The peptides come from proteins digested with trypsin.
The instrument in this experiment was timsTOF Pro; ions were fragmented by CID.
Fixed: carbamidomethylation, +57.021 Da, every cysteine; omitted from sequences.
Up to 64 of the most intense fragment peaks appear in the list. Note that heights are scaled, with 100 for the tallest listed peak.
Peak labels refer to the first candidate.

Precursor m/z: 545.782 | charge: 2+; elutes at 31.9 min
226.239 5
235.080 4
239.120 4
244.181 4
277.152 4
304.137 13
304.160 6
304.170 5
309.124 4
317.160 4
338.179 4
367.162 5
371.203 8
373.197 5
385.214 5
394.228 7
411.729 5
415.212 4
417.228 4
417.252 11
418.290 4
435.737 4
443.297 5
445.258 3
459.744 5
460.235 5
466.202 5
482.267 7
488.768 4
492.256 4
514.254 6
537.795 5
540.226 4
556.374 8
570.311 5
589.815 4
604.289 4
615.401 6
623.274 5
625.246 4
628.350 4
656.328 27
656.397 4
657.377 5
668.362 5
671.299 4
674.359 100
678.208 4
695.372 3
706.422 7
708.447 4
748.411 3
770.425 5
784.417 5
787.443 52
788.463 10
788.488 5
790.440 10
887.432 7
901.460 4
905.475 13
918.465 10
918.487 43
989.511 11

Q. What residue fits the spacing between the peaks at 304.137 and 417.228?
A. That is a gap of 113.091, so it matches leucine or isoleucine (L/I) (residue mass 113.084).

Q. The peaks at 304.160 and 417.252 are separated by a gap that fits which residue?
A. The spacing comes out at 113.092. That corresponds to leucine or isoleucine (L/I), residue mass 113.084.

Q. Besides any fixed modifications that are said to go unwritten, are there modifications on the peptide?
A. None to report.

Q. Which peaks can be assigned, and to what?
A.
- 304.160: y_2 +ER
- 417.252: y_3 +L
- 674.359: y_5 +QE
- 787.443: y_6 +I
- 394.228: y_6(2+)
- 918.465: y_7 +M
- 459.744: y_7(2+)
- 989.511: y_8 +A
- 304.137: b_3 +TAM
- 417.228: b_4 +I
- 656.328: y_5-H2O
- 770.425: y_6-NH3
- 385.214: y_6-H2O(2+)
- 901.460: y_7-NH3
- 373.197: int MIQ

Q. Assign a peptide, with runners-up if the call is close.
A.
* TAMIQELER, probability 99%